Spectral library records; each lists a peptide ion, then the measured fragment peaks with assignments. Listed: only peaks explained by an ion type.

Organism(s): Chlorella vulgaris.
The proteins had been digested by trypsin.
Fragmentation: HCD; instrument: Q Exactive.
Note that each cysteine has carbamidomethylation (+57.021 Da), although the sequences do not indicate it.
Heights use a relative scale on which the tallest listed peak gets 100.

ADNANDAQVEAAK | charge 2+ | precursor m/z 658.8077
129.103 31 y1-H2O
130.087 22 y1-NH3
147.113 43 y1
158.093 30 internal-NA-CO
159.077 33 a2
186.087 32 internal-NA
187.072 57 b2
200.104 12 internal-AQ
218.150 44 y2
230.077 45 internal-DN
273.119 11 a3
283.104 29 b3-H2O
284.085 17 b3-NH3
289.187 69 y3
301.114 100 b3
315.130 13 internal-DAQ
344.156 22 a4
372.151 32 b4
400.220 19 y4-H2O
418.229 76 y4
429.171 17 internal-NDAQ
517.299 60 y5
584.199 13 b6-NH3
628.336 18 y6-NH3
645.359 32 y6
716.393 67 y7
831.421 59 y8
928.441 16 y9-NH3
945.464 98 y9
1016.501 30 y10
ID confidence: 0.99

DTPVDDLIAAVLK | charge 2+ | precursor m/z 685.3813
129.102 24 y1-H2O
130.086 15 y1-NH3
147.113 24 y1
169.133 100 internal-PV-CO
171.113 10 internal-AV
189.086 40 a2
197.128 45 internal-PV
217.082 16 b2
260.196 26 y2
296.124 14 b3-H2O
312.154 26 internal-PVD
359.264 11 y3
427.181 27 internal-PVDD
430.302 11 y4
501.339 25 y5
540.262 14 internal-PVDDL
577.345 67 y11^2
614.422 21 y6
727.502 6 y7
842.533 12 y8
957.562 77 y9
1056.625 33 y10
1153.687 24 y11
ID confidence: 0.99

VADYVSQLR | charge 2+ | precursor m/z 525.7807
101.071 78 imm. Q
136.076 66 imm. Y
143.118 86 a2
171.113 56 b2
175.119 34 y1
286.139 50 b3
288.203 16 y2
503.293 79 y4
602.361 63 y5
765.425 49 y6
880.451 100 y7
951.486 46 y8
ID confidence: 0.99

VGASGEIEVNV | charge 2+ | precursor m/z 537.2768
102.055 69 imm. E
118.086 42 y1
129.102 100 a2
157.097 45 b2
214.119 45 y2-H2O
215.103 69 y2-NH3
232.129 62 y2
274.102 33 internal-SGE
501.233 43 b6
743.354 41 b8
846.431 26 y8
ID confidence: 0.99